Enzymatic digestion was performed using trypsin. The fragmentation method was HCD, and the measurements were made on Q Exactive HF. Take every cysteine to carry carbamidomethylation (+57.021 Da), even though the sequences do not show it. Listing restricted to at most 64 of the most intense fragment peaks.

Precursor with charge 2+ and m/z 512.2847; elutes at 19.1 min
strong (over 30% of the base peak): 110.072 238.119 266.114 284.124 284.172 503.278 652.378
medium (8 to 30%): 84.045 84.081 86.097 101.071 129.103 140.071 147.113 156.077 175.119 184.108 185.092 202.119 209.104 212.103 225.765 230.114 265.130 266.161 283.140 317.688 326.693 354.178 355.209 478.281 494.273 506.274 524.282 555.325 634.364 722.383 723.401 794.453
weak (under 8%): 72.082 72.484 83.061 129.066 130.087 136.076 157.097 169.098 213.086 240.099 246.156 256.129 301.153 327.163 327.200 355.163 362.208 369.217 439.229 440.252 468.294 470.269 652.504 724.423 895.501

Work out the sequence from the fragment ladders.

Precursor (2+) at m/z 512.2847: neutral mass 1022.555 Da.

From a start of water plus a proton (19.018), the y ions read from the C-terminal end:
y1 147.113: +128.095 = K
y2 284.172: +137.059 = H
y3 355.209: +71.037 = A
y4 468.294: +113.085 = L/I
y5 555.325: +87.031 = S
y6 652.378: +97.053 = P
y8 794.453: +142.075 = maybe A + A
y9 895.501: +101.048 = T
The whole peptide (MH+) lies 128.06 above the last y ion, matching Q

b ladder, read from the N-terminal end, beginning with a proton (1.007):
b2 230.114: +229.107 = a gap that fits Q + T (order open)
b3 301.153: +71.039 = A

Joining the ladders at b 301.153 and y 652.378: 71.04 = A

The peptide matched here is QTAAPSLAHK; its mass is calculated as 1022.551 Da. These steps cannot tell L from I.

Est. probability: 99%
Matched peaks: {"652.378": "y6", "110.072": "imm. H", "238.119": "internal APS-H2O", "284.172": "y2", "503.278": "precursor-H2O++", "284.124": "b3-NH3", "212.103": "b2-H2O", "794.453": "y8", "326.693": "y6++", "185.092": "internal PS", "266.161": "y2-H2O", "129.103": "y1-H2O", "722.383": "b8-H2O", "147.113": "y1", "506.274": "internal PSLAH", "84.081": "imm. K-NH3", "230.114": "b2", "555.325": "y5", "354.178": "b4-H2O", "355.209": "y3", "101.071": "a1", "283.140": "b3-H2O", "84.045": "imm. Q-NH3", "634.364": "y6-H2O", "202.119": "a2", "86.097": "imm. L/I", "317.688": "y6-H2O++", "209.104": "internal AH", "213.086": "b2-NH3", "130.087": "y1-NH3", "362.208": "y7++", "468.294": "y4", "895.501": "y9", "256.129": "internal APS", "169.098": "internal AP", "157.097": "internal PS-CO", "439.229": "b9++", "355.163": "b4-NH3", "301.153": "b3"}